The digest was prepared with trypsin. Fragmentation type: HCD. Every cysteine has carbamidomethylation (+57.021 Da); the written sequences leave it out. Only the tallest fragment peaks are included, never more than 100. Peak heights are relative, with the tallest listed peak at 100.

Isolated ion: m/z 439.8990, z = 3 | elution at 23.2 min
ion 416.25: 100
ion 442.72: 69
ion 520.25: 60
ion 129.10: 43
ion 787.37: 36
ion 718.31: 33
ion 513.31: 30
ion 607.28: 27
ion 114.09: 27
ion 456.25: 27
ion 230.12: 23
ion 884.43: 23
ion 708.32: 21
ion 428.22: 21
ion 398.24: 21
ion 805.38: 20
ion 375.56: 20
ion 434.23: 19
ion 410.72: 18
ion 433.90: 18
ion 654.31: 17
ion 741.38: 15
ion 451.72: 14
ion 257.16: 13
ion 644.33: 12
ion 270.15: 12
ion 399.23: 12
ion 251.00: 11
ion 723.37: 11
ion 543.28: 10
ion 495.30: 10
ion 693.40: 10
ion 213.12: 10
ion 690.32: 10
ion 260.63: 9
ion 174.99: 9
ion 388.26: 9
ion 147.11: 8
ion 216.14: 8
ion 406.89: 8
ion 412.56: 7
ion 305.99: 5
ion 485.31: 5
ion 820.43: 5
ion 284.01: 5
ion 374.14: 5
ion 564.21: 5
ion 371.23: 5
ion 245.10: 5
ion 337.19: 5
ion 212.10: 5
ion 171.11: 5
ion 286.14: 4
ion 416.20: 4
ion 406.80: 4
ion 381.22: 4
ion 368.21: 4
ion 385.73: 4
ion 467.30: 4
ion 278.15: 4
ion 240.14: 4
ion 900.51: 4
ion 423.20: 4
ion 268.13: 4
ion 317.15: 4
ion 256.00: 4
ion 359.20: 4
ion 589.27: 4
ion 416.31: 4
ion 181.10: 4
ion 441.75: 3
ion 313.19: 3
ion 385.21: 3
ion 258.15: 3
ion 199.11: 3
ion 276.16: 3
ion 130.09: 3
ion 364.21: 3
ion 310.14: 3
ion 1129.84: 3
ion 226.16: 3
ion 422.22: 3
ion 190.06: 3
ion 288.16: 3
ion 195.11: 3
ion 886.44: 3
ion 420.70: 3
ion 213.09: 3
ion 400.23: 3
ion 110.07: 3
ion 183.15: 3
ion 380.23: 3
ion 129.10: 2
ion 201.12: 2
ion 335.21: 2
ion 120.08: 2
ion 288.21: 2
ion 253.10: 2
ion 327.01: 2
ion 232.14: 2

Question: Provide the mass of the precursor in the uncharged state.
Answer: The expression (m/z − 1.00728) × 3 evaluates to 1316.675 Da.

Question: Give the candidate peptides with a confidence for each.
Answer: KSSLPPTSPM(ox)EK
Certainty: high

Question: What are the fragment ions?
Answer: y1-H2O (129.10); y1-NH3 (130.09); y1 (147.11); int. PP (195.11); b2-NH3 (199.11); int. SL (201.12); b2 (216.14); int. PM(ox) (245.10); b5^2 (257.16); y2-H2O (258.15); y4^2 (260.63); int. SSL-H2O (270.15); y2 (276.16); b3-NH3 (286.14); int. SSL (288.16); y3-CH4SO (359.20); int. PM(ox)E (374.14); int. SSLP (385.21); a4 (388.26); b4-H2O (398.24); b4-NH3 (399.23); b4 (416.25); y3 (423.20); precursor-H2O^3 (433.90); precursor-NH3^3 (434.23); y8-H2O^2 (442.72); y8^2 (451.72); y4-CH4SO (456.25); a5 (485.31); b5-H2O (495.30); b5 (513.31); y4 (520.25); y5-CH4SO (543.28); y5-H2O (589.27); y5 (607.28); y6-CH4SO (644.33); y6-H2O (690.32); b7-H2O (693.40); y6 (708.32); y7-CH4SO (741.38); y7-H2O (787.37); y7 (805.38); y8-H2O (884.43)

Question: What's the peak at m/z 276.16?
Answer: Peak at m/z 276.16, assigned y2: the last 2 residues (EK), charge 1+.